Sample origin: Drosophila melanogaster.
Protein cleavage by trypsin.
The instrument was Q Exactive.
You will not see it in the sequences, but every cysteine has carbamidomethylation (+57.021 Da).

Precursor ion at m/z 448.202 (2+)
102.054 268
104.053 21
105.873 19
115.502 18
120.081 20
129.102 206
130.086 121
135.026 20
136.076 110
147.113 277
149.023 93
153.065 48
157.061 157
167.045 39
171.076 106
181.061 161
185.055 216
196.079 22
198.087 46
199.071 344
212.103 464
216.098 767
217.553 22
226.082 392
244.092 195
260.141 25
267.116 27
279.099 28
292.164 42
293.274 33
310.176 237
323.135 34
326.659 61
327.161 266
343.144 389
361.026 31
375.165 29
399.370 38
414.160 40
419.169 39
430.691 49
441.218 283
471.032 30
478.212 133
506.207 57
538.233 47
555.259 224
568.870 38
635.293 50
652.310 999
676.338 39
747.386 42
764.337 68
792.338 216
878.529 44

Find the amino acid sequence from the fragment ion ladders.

The precursor, m/z 448.202 with charge state 2+, has neutral mass 894.389 Da.

Starting from water plus a proton (19.018), the y series reads from the C-terminus:
y1 147.113: +128.095 = K
y2 310.176: +163.063 = Y
y3 441.218: +131.042 = M
y4 555.259: +114.041 = N
y5 652.310: +97.051 = P
Last y -> MH+ (whole peptide): 243.09 = a gap that may be D + Q, or E + N, or G + W (this step gives no order)

The steps fix {243.09}PNMYK, where a mass stands for residues that they leave open.

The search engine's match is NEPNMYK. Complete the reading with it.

Gap 243.09 -> NE (243.086)
The peptide's calculated mass is 894.391 Da.

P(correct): 98%
Fragment matches:
imm E: 102.054
imm M: 104.053
y1-H2O: 129.102
y1-NH3: 130.086
imm Y: 136.076
y1: 147.113
internal PN: 212.103
a2: 216.098
b2-H2O: 226.082
b2: 244.092
y2-H2O: 292.164
y2: 310.176
b3-H2O: 323.135
y5²⁺: 326.659
internal PNM: 343.144
y3: 441.218
internal PNMY: 506.207
y4-NH3: 538.233
y4: 555.259
y5: 652.310